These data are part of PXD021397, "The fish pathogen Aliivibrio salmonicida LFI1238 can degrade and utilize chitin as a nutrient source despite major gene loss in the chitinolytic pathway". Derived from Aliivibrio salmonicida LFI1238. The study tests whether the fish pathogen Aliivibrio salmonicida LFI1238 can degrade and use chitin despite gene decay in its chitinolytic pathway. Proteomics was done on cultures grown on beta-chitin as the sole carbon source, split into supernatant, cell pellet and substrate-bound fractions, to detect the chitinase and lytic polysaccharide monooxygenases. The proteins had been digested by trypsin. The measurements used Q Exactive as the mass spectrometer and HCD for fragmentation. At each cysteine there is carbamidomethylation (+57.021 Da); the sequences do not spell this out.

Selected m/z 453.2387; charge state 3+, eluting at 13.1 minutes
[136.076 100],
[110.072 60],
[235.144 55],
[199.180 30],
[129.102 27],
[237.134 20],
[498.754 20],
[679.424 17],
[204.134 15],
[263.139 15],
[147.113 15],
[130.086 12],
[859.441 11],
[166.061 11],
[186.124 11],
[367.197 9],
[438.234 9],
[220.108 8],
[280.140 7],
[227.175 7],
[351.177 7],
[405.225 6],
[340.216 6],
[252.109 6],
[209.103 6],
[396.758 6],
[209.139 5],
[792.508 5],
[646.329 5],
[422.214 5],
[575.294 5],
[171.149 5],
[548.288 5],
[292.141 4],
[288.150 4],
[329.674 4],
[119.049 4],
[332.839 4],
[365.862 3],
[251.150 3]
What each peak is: 147.113 is y1 | 204.134 is y2 | 367.197 is y3 | 438.234 is y4 | 575.294 is y5 | 288.150 is y5++ | 646.329 is y6 | 859.441 is y8 | 498.754 is y9++ | 332.839 is y9+++ | 548.288 is y10++ | 365.862 is y10+++ | 263.139 is b2 | 129.102 is y1-H2O | 130.086 is y1-NH3 | 186.124 is y2-H2O | 235.144 is a2 | 209.103 is int. AH | 209.139 is int. VH-CO | 237.134 is int. VH | 252.109 is int. HN | 280.140 is int. AHA | 351.177 is int. VHN | 422.214 is int. HNVA | 110.072 is immonium H | 136.076 is immonium Y
Peptide call: YVVHNVAHAYGK
Match confidence: almost certain
Also possible: none
PTMs: none
Calculated mass: 1356.6939 Da
Precursor mass error: +0.3 ppm
Explained intensity: 79%
Bond coverage: 9 of 11
Source protein: Glutamine synthetase (glnA, B6EGQ9)
Protein positions: 241-252
Taxon: Aliivibrio salmonicida
Order not fixed by the main ion series: Y1-V2, N5-V6